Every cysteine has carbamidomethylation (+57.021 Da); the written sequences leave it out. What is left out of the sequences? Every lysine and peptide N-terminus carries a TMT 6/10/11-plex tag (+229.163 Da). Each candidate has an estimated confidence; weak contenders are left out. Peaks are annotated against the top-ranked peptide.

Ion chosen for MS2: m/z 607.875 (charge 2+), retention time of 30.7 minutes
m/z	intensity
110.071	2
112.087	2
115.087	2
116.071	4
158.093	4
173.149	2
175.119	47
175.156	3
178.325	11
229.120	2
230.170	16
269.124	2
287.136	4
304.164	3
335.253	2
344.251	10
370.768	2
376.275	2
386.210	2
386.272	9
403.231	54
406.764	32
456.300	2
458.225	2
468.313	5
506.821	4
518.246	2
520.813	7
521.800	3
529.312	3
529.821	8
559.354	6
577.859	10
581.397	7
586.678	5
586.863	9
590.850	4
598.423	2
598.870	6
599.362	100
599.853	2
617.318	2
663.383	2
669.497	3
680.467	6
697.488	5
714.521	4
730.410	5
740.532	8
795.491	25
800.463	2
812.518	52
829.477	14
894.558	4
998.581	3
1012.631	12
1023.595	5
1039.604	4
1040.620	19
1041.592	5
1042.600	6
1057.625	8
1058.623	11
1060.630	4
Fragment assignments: y1 (175.119); y2 (304.164); y3 (403.231); y5 (617.318); y6 (730.410); y7 (829.477); b1 (386.272); b3 (598.423); b4 (697.488); b5 (812.518); b5(2+) (406.764); b6(2+) (456.300); b7 (1040.620); b7(2+) (520.813); y1-NH3 (158.093); y2-NH3 (287.136); b2-NH3 (468.313); b3-NH3 (581.397); b4-NH3 (680.467); b5-NH3 (795.491); b6-NH3 (894.558); b7-NH3 (1023.595); a4 (669.497); a7 (1012.631); prec-H2O(2+) (598.870); prec-NH3(2+) (599.362); internal VE (229.120); imm(R-NH3) (112.087); intact tag (230.170)
Best match: RVLVDVER (very strong, 99%)
Molecular formula: C50[13C]4H96N15[15N]O15
Calculated monoisotopic mass: 1213.7346 Da
Intensity explained: 74%
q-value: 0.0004
Source protein: U1 small nuclear ribonucleoprotein 70 kDa (SNRNP70, P08621)
Location: 173-180
Organism: Homo sapiens
Neutral mass: 1213.735 Da

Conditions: In terms of species, the sample is from Homo sapiens. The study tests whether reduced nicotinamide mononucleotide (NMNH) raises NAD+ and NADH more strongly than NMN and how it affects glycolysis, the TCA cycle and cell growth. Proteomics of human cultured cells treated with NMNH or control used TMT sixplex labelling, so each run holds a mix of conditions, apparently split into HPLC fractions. Recorded for this sample: material: cultured cells. Peptides were generated by digestion with trypsin. Instrument: Orbitrap Fusion Lumos; fragmentation: HCD.